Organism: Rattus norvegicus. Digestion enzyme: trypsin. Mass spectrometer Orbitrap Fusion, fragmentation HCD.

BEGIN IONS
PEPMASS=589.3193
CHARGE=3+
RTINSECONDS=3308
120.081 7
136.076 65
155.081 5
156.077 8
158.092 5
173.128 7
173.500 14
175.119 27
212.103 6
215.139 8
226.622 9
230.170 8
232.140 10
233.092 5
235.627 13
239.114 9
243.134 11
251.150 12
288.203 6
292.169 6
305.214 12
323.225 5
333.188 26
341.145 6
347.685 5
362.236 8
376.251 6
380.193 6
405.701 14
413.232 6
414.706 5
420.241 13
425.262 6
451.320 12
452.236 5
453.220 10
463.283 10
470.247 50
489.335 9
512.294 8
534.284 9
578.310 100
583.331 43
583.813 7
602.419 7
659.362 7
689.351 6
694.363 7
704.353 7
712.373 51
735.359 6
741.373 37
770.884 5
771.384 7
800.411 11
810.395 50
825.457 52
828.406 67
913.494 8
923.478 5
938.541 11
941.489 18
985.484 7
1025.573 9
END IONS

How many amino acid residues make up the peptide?
It has 13 residues.

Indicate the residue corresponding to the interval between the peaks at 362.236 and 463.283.
Taking the difference yields 101.047, in agreement with threonine (T), residue mass 101.048.

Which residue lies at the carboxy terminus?
Arginine, R.

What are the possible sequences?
{"[+304.2071]-GTDYSILEIHTGR": "confident, 99%"}

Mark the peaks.
136.08 [immonium Y]; 158.09 [y(1)-17]; 175.12 [y(1)]; 215.14 [int(LE-28)]; 226.62 [y(4)-18(2+)]; 232.14 [y(2)]; 235.63 [y(4)(2+)]; 239.11 [int(HT)]; 243.13 [int(LE)]; 251.15 [int(IH)]; 292.17 [y(5)(2+)]; 305.21 [tag ion]; 333.19 [y(3)]; 347.69 [y(6)-18(2+)]; 362.24 [b(1)]; 380.19 [int(EIH)]; 413.23 [y(7)(2+)]; 452.24 [y(4)-18]; 453.22 [y(4)-17]; 463.28 [b(2)]; 470.25 [y(4)]; 578.31 [b(3)]; 583.33 [y(5)]; 694.36 [y(6)-18]; 712.37 [y(6)]; 741.37 [b(4)]; 800.41 [a(5)]; 810.40 [b(5)-18]; 825.46 [y(7)]; 828.41 [b(5)]; 913.49 [a(6)]; 923.48 [b(6)-18]; 938.54 [y(8)]; 941.49 [b(6)]; 1025.57 [y(9)]

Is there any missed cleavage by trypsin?
Zero.

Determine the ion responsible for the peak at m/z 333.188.
mz=333.188; ion=y(3); description=the last 3 residues (TGR), charge 1+

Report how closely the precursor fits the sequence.
The calculated m/z is 589.3183, so the error is +1.7 ppm.